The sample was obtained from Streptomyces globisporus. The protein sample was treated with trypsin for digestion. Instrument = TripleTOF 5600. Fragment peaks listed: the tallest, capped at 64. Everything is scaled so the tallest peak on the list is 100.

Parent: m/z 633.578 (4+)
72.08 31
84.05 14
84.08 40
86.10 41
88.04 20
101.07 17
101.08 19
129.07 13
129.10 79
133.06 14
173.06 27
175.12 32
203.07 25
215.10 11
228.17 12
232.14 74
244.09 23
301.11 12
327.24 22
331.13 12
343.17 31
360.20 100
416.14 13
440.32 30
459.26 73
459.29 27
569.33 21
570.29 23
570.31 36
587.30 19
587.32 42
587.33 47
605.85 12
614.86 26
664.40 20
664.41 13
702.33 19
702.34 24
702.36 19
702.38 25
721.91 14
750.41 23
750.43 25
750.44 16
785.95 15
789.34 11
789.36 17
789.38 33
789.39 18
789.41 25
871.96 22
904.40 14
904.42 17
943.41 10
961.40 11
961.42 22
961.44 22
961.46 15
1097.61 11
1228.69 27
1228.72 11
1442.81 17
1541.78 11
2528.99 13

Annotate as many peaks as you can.
175.12 [y1 +R]; 232.14 [y2 +G]; 360.20 [y3 +Q]; 459.26 [y4 +V]; 587.32 [y5 +Q]; 702.36 [y6 +D]; 789.38 [y7 +S]; 904.42 [y8 +D]; 961.44 [y9 +G]; 228.17 [b2 +KV]; 327.24 [b3 +V]; 440.32 [b4 +I]; 1228.72 [b11]; 614.86 [b11++]; 664.40 [b12++ +V]; 1442.81 [b13 +D]; 721.91 [b13++]; 750.43 [b14++ +G]; 785.95 [b15++ +A]; 871.96 [b17++ +GD]; 343.17 [y3-NH3]; 570.31 [y5-NH3]; 943.41 [y9-H2O]; 1097.61 [b10-H2O]; 605.85 [b11-H2O++]; 173.06 [internal DG]; 215.10 [internal VD]; 301.11 [internal DGAG]; 72.08 [V immonium]; 86.10 [L/I immonium]; 88.04 [D immonium]; 101.07 [Q immonium]

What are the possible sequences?
KVVITKDETTIVDGAGDSDQVQGR (confidence 99%)

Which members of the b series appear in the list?
b2, b3, b4, b11, b12, b13, b14, b15 and b17.

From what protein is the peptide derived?
Chaperonin GroEL (groL, A0A423V5M7), residues 320 to 343.

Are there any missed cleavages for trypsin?
Missed sites: 2, after K1 and K6.

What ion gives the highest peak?
The annotation at m/z 360.20 is y3, which stands for the last 3 residues (QGR), charge 1+.